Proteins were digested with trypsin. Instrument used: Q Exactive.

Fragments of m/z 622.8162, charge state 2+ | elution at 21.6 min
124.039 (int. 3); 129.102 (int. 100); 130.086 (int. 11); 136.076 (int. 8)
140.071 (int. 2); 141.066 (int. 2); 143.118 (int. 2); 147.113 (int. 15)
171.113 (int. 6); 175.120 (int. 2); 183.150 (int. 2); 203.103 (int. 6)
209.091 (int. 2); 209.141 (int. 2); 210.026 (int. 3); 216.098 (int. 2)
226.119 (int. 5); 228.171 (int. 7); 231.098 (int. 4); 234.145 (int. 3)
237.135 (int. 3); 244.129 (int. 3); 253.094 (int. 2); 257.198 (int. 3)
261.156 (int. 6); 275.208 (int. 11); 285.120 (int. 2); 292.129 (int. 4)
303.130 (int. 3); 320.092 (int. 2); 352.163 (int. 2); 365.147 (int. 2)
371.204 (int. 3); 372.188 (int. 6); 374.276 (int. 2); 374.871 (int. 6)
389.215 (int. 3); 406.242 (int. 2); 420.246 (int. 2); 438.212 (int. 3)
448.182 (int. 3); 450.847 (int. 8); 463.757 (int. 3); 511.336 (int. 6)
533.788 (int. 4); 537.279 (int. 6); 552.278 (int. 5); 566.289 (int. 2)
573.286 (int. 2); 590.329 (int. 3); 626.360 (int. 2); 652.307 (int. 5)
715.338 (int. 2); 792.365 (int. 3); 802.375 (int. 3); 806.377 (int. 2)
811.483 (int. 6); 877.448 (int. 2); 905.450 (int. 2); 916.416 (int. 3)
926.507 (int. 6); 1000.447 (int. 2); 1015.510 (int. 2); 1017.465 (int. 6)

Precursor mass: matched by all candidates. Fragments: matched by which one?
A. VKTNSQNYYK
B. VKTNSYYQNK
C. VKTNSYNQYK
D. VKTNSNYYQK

Answer: B

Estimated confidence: 0.99
Assignments: 129.102 y1-H2O | 130.086 y1-NH3 | 136.076 immonium Y | 147.113 y1 | 228.171 b2 | 244.129 y2-NH3 | 261.156 y2 | 285.120 int TNS-H2O | 303.130 int TNS | 365.147 int NSY | 371.204 y3-H2O | 372.188 y3-NH3 | 389.215 y3 | 552.278 y4 | 573.286 y9++ | 715.338 y5 | 802.375 y6 | 916.416 y7 | 1000.447 y8-NH3 | 1017.465 y8